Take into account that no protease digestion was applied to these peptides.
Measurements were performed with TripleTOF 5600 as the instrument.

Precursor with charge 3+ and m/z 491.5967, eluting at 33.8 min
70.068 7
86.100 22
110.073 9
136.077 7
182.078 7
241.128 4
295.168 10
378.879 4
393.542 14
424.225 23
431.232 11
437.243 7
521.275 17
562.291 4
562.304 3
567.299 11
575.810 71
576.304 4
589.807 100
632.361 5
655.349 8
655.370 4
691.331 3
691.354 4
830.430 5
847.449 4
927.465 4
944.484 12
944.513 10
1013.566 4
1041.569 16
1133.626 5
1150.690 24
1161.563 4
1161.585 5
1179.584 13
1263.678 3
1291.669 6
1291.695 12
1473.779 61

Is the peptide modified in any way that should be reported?
No.

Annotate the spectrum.
70.07 (imm. P); 110.07 (imm. H); 136.08 (imm. Y); 182.08 (y1); 295.17 (y2); 424.23 (b6(2+)); 521.28 (b8(2+)); 562.30 (b4); 589.81 (b9(2+)); 691.33 (b5); 830.43 (b6-17); 847.45 (b6); 927.47 (b7-17); 944.48 (b7); 1161.59 (b9-17); 1291.70 (b10)

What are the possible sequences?
RELYERPPHLY [99%]

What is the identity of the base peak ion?
The peak at m/z 589.807 is assigned to b9(2+), which represents the first 9 residues (RELYERPPH), charge 2+.

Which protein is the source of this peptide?
Unconventional myosin-Ig (MYO1G, B0I1T2), residues 69 to 79.

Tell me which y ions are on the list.
y1 and y2.